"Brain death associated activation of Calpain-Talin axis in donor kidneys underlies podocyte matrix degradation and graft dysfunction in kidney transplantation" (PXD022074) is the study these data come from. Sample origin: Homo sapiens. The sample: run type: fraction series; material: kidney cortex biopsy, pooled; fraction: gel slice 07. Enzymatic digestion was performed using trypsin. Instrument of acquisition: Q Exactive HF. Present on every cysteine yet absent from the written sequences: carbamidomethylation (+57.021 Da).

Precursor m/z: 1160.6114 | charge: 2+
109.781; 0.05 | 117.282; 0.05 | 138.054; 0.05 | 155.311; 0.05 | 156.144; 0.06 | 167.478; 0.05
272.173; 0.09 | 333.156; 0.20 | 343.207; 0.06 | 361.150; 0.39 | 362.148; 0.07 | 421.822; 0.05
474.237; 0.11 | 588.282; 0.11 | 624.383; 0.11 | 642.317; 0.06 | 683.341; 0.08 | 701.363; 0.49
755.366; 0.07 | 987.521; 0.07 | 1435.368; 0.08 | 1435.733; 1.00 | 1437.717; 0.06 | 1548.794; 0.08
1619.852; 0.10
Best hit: [Acetyl]-NGFLNLALPFFGFSEPLAAPR
Certainty: probable
Calculated mass: 2319.2052 Da
Precursor error: +1.3 ppm
Intensity explained: 82%
Cleavages seen: 10 of 20
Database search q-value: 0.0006
Protein: Ubiquitin-like modifier-activating enzyme 1 (UBA1, P22314)
Protein positions: 924-944
Neutral mass: 2319.208 Da
Matched peaks: 272.173 y2, 333.156 a3, 343.207 y3, 361.150 b3, 474.237 b4, 588.282 b5, 624.383 y6, 683.341 b6-H2O, 701.363 b6, 755.366 b7-NH3, 987.521 y9, 1435.733 y13, 1548.794 y14, 1619.852 y15